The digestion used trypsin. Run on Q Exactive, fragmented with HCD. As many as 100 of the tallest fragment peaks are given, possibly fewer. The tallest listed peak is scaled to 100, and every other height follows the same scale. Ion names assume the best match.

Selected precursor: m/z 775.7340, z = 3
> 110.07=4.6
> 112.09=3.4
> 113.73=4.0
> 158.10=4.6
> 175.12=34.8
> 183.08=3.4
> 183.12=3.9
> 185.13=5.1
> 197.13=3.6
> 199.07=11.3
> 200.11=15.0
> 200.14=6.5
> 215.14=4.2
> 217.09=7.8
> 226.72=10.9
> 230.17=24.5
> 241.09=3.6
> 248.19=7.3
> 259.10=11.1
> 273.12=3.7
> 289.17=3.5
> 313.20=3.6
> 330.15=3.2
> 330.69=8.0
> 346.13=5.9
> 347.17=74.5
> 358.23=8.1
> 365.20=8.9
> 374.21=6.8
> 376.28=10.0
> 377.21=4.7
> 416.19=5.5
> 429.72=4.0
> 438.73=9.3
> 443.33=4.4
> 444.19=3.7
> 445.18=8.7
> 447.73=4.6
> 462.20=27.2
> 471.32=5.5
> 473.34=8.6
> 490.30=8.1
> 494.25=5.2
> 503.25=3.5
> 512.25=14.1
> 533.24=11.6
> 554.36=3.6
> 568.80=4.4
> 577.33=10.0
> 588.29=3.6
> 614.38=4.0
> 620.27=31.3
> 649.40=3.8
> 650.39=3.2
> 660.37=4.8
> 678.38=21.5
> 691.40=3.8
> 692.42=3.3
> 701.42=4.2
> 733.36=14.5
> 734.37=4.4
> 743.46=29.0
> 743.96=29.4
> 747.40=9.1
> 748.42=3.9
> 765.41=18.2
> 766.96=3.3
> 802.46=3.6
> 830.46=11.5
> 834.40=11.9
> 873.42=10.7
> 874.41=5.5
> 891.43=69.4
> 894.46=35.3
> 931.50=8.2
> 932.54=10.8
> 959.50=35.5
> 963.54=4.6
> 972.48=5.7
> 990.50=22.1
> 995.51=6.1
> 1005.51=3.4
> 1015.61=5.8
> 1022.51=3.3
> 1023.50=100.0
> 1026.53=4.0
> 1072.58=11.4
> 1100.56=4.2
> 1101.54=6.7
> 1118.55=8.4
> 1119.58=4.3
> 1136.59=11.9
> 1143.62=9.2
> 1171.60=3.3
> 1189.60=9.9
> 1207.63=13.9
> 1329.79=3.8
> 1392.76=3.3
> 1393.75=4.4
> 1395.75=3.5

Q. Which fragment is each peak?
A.
175.12 → y1 +R
347.17 → y3 +GD
462.20 → y4 +N[Deamidated]
533.24 → y5 +A
620.27 → y6 +S
733.36 → y7 +I
834.40 → y8 +T
891.43 → y9 +G
990.50 → y10 +V
1189.60 → y12 +AQ
377.21 → b1 +[TMT6plex]-M[Oxidation]
490.30 → b2 +I
577.33 → b3 +S
678.38 → b4 +T
765.41 → b5 +S
894.46 → b6 +E
1023.50 → b7 +E
1136.59 → b8 +I
1207.63 → b9 +A
158.10 → y1-NH3
273.12 → y2-NH3
330.15 → y3-NH3
444.19 → y4-H2O
445.18 → y4-NH3
873.42 → y9-H2O
874.41 → y9-NH3
972.48 → y10-H2O
1100.56 → y11-H2O
1101.54 → y11-NH3
1171.60 → y12-H2O
614.38 → b4-CH4SO
660.37 → b4-H2O
701.42 → b5-CH4SO
747.40 → b5-H2O
830.46 → b6-CH4SO
959.50 → b7-CH4SO
1072.58 → b8-CH4SO
1143.62 → b9-CH4SO
650.39 → a4
995.51 → a7
185.13 → int. IA
197.13 → int. TI-H2O
199.07 → int. SE-H2O
200.11 → int. AQ
215.14 → int. TI
217.09 → int. SE
241.09 → int. EE-H2O
259.10 → int. EE
313.20 → int. IAQ
346.13 → int. SEE
112.09 → immonium R-NH3
230.17 → tag ion
734.37 → y7 13C

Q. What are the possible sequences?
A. [TMT6plex]-M[Oxidation]ISTSEEIAQVGTISAN[Deamidated]GDR
Chance of being right: 99%

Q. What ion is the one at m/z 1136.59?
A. Identity of m/z 1136.59: b8 - the first 8 residues (MISTSEEI), charge 1+.